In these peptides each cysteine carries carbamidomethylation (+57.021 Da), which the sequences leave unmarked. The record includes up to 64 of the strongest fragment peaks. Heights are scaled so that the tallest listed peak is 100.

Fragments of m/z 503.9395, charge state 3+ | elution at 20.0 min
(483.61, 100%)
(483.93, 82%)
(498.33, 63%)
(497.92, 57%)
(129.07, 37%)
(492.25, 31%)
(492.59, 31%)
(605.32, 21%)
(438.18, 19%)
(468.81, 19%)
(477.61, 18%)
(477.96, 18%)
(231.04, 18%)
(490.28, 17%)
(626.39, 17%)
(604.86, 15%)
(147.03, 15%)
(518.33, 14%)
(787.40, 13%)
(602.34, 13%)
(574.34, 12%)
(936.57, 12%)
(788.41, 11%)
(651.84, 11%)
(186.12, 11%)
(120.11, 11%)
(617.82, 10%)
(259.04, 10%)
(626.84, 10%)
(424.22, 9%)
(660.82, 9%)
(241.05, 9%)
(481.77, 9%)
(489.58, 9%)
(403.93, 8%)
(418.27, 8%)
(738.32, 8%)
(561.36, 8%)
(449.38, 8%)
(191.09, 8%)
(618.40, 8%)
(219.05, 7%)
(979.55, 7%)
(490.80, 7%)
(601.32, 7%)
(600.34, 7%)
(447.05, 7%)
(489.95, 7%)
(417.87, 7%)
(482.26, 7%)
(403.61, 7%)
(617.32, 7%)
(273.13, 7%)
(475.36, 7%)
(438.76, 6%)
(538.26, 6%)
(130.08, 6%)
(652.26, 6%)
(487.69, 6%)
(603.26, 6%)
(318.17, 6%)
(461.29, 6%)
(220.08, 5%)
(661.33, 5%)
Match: not identified
Observed mass: 1508.797 Da

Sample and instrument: The biological source of the sample is Homo sapiens. Enzyme used for proteolysis: trypsin. MS instrument: Orbitrap Fusion Lumos | fragmentation: HCD. Fragment masses are of low resolution, good to about 0.5 m/z.